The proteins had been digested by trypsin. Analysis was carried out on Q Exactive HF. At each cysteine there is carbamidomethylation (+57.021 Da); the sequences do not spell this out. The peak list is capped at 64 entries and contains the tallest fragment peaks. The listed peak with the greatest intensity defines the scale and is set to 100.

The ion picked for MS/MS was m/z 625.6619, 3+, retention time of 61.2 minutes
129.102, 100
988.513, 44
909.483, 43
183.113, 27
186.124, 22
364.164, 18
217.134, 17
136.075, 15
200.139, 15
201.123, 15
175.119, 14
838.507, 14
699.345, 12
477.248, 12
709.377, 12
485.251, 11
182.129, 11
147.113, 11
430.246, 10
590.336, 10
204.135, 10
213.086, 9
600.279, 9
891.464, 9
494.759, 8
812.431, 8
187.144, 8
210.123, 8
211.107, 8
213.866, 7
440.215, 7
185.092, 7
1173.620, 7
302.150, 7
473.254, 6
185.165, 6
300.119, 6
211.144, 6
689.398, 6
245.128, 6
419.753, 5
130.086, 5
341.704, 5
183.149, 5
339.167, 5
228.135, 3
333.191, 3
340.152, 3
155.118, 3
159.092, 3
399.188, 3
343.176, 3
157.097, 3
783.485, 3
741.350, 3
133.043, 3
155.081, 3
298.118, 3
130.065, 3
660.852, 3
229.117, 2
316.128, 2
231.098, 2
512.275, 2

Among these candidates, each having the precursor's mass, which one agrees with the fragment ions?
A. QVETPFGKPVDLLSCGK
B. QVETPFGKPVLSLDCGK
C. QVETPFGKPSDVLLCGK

C, sequence QVETPFGKPSDVLLCGK. Count the b and y ions that match: 10 for A, 11 for B and 13 for C.

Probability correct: 99%
Explained peaks: y1-H2O (129.102), y1-NH3 (130.086), imm C(cam) (133.043), y1 (147.113), y2-H2O (186.124), a2 (200.139), y2 (204.135), b2-H2O (210.123), b2-NH3 (211.107), b2 (228.135), internal PSD (300.119), internal PFG (302.150), internal FGK (333.191), b3-H2O (339.167), b3-NH3 (340.152), y3 (364.164), internal PSDV (399.188), internal PFGK (430.246), b4-H2O (440.215), y4 (477.248), y9²⁺ (494.759), internal PSDVL (512.275), y5 (590.336), y12²⁺ (660.852), y6 (689.398), y13²⁺ (709.377), b7-H2O (741.350), y8 (891.464), y9 (988.513), y11 (1173.620)